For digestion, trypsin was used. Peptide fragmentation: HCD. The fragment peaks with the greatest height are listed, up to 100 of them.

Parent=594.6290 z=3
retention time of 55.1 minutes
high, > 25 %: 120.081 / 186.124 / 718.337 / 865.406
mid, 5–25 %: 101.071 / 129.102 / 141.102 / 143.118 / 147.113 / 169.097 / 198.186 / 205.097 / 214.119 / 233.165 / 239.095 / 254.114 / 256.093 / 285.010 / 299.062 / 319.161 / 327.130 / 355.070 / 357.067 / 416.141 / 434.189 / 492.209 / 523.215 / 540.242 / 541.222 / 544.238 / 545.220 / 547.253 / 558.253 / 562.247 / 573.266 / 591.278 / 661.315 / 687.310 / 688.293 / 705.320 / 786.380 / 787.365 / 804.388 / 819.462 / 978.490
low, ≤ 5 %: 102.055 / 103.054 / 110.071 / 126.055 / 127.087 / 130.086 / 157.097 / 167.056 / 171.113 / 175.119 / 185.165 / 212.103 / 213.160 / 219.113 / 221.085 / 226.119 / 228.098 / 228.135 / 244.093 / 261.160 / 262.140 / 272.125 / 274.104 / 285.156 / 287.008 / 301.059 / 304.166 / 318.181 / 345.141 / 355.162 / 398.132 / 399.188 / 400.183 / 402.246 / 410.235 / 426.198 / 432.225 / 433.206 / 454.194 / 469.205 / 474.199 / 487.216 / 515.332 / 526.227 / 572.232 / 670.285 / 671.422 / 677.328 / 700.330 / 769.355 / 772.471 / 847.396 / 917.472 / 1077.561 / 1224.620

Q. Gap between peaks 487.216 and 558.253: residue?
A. The gap equals 71.037 and corresponds to alanine (A), which has a residue mass of 71.037.

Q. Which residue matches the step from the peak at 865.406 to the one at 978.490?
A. The interval measures 113.084 and matches leucine or isoleucine (L/I), residue mass 113.084.

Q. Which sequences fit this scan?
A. NVDGTAFVIFGVQDGDK, probability 0.99

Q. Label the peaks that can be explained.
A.
y(1): 147.113
y(2): 262.140
y(3): 319.161
y(4): 434.189
y(5): 562.247
y(6): 661.315
y(7): 718.337
y(8): 865.406
y(8)++: 433.206
y(9): 978.490
y(10): 1077.561
y(11): 1224.620
b(2): 214.119
b(5): 487.216
b(6): 558.253
b(7): 705.320
b(8): 804.388
b(9): 917.472
y(1)-H2O: 129.102
y(1)-NH3: 130.086
y(5)-H2O: 544.238
y(5)-NH3: 545.220
y(7)-H2O: 700.330
y(8)-H2O: 847.396
b(5)-H2O: 469.205
b(6)-H2O: 540.242
b(6)-NH3: 541.222
b(7)-H2O: 687.310
b(7)-NH3: 688.293
b(8)-H2O: 786.380
b(8)-NH3: 787.365
a(2): 186.124
a(7): 677.328
GV internal: 157.097
VI-CO internal: 185.165
FG internal: 205.097
VI internal: 213.160
AF internal: 219.113
VQ internal: 228.135
IF-CO internal: 233.165
QD internal: 244.093
DGT-H2O internal: 256.093
IF internal: 261.160
VDG internal: 272.125
DGT internal: 274.104
GVQ internal: 285.156
FGV internal: 304.166
AFV internal: 318.181
DGTA internal: 345.141
GVQD internal: 400.183
QDGD internal: 416.141
FGVQ internal: 432.225
Q immonium: 101.071
F immonium: 120.081

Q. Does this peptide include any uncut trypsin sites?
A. None.